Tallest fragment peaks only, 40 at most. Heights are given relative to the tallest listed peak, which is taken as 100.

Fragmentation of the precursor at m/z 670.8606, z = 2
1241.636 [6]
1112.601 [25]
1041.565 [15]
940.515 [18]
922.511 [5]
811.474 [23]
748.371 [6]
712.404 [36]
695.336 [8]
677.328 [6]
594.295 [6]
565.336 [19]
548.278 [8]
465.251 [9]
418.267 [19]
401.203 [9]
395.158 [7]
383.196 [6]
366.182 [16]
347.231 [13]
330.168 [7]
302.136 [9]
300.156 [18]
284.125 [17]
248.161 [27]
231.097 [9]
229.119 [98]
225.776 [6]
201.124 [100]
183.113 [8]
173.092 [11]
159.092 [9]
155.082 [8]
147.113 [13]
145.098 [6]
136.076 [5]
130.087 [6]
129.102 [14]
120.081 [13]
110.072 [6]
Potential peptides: {"VEATEVFFAVTK": "99%"}
Modified residues: none | Formula: C63H97N13O19 | Theoretical neutral mass: 1339.7024 Da | Precursor mass error: +3.2 ppm | Bonds covered: 11 of 11 | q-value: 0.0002
Fragment ions: {"y1": 147.113, "y2": 248.161, "y3": 347.231, "y4": 418.267, "y5": 565.336, "y6": 712.404, "y7": 811.474, "y8": 940.515, "y9": 1041.565, "y10": 1112.601, "y11": 1241.636, "b2": 229.119, "b3": 300.156, "b4": 401.203, "y1-H2O": 129.102, "y1-NH3": 130.087, "y8-H2O": 922.511, "b4-H2O": 383.196, "a2": 201.124, "internal AT-CO": 145.098, "internal AT-H2O": 155.082, "internal AT": 173.092, "internal TE": 231.097, "internal EAT-H2O": 284.125, "internal EAT": 302.136, "internal TEV": 330.168, "internal FFA": 366.182, "internal VFFA": 465.251, "Imm-F": 120.081}

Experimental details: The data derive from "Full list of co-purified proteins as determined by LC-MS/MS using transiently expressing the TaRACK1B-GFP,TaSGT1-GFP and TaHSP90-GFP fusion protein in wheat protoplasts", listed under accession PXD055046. Organism of origin: Triticum aestivum. Protein digestion was performed with trypsin. Peptide fragmentation: HCD.